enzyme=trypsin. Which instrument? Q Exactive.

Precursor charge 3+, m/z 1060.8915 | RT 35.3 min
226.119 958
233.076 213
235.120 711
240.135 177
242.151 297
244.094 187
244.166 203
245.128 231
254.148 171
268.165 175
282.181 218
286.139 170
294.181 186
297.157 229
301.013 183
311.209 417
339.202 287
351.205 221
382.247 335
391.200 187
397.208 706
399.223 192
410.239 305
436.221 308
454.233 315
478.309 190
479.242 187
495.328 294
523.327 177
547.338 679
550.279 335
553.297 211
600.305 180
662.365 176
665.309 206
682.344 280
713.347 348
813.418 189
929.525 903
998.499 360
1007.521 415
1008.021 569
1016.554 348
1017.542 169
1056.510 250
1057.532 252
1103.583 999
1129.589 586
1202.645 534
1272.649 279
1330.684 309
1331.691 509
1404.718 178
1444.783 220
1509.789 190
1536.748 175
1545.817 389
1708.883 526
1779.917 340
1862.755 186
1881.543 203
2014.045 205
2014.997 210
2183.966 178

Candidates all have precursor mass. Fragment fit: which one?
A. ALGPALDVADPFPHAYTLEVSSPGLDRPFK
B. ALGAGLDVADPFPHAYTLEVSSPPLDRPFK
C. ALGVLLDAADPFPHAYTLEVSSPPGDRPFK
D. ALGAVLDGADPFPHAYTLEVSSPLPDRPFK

A. Ion matches (b and y): 19 for A, 4 for B, 4 for C and 4 for D.

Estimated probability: 99%
Matched peaks: {"294.181": "y2+", "547.338": "y4+", "662.365": "y5+", "929.525": "y8+", "1016.554": "y9+", "1103.583": "y10+", "1202.645": "y11+", "1331.691": "y12+", "1444.783": "y13+", "1545.817": "y14+", "1708.883": "y15+", "1779.917": "y16+", "2014.045": "y18+", "1007.521": "y18++", "1129.589": "y20++", "242.151": "b3+", "339.202": "b4+", "410.239": "b5+", "523.327": "b6+", "998.499": "y18-H2O++", "311.209": "a4+", "382.247": "a5+", "495.328": "a6+", "226.119": "internal-GPA", "235.120": "internal-PH", "245.128": "internal-PF", "268.165": "internal-LGP", "282.181": "internal-PAL", "286.139": "internal-DVA", "397.208": "internal-PALD", "399.223": "internal-ALDV", "479.242": "internal-PFPH", "550.279": "internal-PFPHA", "1008.021": "y18++ M+1"}